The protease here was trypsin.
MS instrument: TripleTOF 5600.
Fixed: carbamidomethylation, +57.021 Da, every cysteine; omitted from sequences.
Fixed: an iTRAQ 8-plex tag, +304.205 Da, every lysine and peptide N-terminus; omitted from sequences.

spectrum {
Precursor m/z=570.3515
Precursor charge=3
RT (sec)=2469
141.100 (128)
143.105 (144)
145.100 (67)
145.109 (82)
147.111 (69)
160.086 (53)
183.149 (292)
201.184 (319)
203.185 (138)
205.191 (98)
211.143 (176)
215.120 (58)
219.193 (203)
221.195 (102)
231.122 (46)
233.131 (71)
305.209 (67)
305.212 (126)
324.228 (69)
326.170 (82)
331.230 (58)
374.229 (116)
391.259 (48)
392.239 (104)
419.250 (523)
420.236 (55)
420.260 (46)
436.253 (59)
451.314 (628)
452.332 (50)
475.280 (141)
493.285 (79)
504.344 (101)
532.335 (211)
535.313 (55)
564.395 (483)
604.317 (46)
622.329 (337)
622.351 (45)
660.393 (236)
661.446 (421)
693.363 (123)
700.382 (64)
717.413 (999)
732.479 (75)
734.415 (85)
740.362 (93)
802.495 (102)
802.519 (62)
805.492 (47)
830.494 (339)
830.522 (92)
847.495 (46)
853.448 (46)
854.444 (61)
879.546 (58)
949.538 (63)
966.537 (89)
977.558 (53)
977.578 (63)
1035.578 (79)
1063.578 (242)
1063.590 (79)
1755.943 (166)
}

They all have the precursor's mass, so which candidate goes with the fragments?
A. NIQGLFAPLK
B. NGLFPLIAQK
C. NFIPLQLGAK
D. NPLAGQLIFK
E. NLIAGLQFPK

A: NIQGLFAPLK. Ion matches (b and y): 12 for A, 2 for B, 2 for C, 2 for D and 3 for E.

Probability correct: 99%
Peak identities: y_1 +K (451.314) | y_2 +L (564.395) | y_3 +P (661.446) | y_3 2+ (331.230) | y_4 +A (732.479) | y_5 +F (879.546) | b_1 +N (419.250) | b_2 +I (532.335) | b_3 +Q (660.393) | b_4 +G (717.413) | b_5 +L (830.494) | b_6 +F (977.578) | b_4-NH3 (700.382) | a_1 (391.259) | a_2 (504.344) | a_5 (802.495) | int. PL-CO (183.149) | int. PL (211.143) | tag ion (305.209)